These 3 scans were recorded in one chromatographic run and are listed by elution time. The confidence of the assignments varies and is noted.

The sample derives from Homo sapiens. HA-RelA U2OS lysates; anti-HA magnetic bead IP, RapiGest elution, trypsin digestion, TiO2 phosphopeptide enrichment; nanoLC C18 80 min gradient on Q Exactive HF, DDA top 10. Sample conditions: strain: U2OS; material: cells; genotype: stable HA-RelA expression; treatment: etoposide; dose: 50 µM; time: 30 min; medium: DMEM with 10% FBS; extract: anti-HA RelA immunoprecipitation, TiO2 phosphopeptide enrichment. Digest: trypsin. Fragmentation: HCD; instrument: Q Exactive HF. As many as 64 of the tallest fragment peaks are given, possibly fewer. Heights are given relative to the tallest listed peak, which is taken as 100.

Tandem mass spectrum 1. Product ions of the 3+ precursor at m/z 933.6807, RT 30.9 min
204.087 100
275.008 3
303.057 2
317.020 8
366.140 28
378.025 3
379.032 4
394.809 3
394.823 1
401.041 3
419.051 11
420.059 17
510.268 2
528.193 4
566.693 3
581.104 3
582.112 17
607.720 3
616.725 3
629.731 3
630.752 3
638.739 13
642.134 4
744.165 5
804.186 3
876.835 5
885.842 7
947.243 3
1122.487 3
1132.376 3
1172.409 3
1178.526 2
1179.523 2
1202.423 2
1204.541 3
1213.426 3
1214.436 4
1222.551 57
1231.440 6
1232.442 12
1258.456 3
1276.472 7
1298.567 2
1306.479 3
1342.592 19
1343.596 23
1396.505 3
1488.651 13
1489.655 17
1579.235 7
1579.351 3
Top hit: unknown

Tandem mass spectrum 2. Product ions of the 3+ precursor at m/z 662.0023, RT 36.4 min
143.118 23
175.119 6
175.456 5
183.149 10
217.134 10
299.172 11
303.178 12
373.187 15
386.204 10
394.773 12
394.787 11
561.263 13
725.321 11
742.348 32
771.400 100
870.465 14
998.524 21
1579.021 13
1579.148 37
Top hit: LLTQEWVQENYLEYR
Reliability: weak, 45%
Peak identities: 771.400 [b6], 998.524 [b8], 870.465 [b7], 175.119 [y1]

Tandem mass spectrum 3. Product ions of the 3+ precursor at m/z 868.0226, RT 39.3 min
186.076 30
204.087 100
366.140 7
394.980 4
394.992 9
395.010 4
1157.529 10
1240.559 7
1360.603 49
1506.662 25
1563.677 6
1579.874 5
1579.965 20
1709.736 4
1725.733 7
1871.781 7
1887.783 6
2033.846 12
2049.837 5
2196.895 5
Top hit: unidentified